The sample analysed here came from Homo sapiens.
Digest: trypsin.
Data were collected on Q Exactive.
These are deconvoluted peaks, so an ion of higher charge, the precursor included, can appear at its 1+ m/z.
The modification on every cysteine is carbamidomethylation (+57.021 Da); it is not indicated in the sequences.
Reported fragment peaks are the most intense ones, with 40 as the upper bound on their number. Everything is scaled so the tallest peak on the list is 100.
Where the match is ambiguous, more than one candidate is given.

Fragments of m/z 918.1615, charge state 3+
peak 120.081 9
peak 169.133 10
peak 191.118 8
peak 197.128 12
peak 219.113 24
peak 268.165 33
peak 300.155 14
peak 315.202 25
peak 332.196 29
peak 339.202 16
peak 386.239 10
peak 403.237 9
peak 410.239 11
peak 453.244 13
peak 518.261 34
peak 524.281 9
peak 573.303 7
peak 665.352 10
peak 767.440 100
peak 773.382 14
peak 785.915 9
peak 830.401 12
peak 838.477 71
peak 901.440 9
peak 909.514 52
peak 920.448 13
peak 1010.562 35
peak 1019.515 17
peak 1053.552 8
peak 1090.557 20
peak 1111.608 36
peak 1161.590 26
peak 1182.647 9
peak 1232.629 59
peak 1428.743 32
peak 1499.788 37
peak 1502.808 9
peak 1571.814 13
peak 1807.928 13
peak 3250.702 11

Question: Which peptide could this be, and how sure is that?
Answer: AFLADPSAFVAAAPVAAATTAAPAAAAAPAK (99%)

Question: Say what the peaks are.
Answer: y9 767.44, y10 838.48, b13 1232.63, y11 909.51, b16 1499.79, y13 1111.61, y12 1010.56, b5 518.26, int APV 268.17, b15 1428.74, b3 332.20, b12 1161.59, y3 315.20, b2 219.11, b11 1090.56, b10 1019.52, int AAPV 339.20, int LAD 300.16, b8 773.38, int PAAAAA 453.24, b9 920.45, int PV 197.13, int PVAAA 410.24, y4 386.24, int PV-CO 169.13, y14 1182.65, b4 403.24, immonium F 120.08, a2 191.12, int PSAFVA 573.30

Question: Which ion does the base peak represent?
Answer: You are looking at y9 at m/z 767.440, which corresponds to the last 9 residues (PAAAAAPAK), charge 1+.

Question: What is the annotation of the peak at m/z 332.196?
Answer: Peak m/z 332.196 -> b3: the first 3 residues (AFL), charge 1+.

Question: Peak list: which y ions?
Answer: y3, y4, y9, y10, y11, y12, y13 and y14.